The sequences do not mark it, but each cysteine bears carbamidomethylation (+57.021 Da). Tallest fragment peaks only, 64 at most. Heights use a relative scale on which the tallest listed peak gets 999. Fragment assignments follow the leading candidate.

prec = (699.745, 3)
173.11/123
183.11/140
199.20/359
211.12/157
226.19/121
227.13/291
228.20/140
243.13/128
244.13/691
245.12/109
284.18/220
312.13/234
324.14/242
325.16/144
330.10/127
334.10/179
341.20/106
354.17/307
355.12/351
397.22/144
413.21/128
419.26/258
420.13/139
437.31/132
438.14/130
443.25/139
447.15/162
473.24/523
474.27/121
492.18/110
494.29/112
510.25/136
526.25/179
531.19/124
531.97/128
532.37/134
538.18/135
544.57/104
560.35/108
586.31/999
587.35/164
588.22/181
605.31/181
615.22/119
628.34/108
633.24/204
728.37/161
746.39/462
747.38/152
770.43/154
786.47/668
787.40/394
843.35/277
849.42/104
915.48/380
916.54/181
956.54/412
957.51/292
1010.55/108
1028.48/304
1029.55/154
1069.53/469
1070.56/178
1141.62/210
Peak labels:
ion	m/z
y5	586.31
y2	244.13
y7	786.47
y4	473.24
b10	1069.53
b7	746.39
b9	956.54
y7 isotope	787.40
y8	915.48
a2	199.20
y3-NH3	355.12
y3-H2O	354.17
y9	1028.48
b9 isotope	957.51
b2	227.13
b8	843.35
a4	419.26
b3	284.18
y10	1141.62
y8 isotope	916.54
b10-H2O++	526.25
b10 isotope	1070.56
y5 isotope	587.35
b4	447.15
b7-H2O	728.37
y9 isotope	1029.55
b7 isotope	747.38
y4 isotope	474.27
b5	560.35
y11++	628.34
y9-H2O	1010.55
Top hit: LLGYLGEPILLESILTQPK
Confidence in the match: very strong, 99%
Theoretical neutral mass: 2096.2133 Da
Bonds covered: 13 of 18
Source protein: Glutamine amidotransferase type-2 domain-containing protein (Tery_2254, Q112U1)
Position in protein: 4-22
Organism: Trichodesmium erythraeum

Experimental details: The material is from Trichodesmium erythraeum IMS101. Sample conditions: strain: IMS101. Proteins were subjected to digestion with trypsin. Mass spectrometer used: Orbitrap Fusion. Low-resolution MS/MS; allow 0.5 m/z on fragment masses.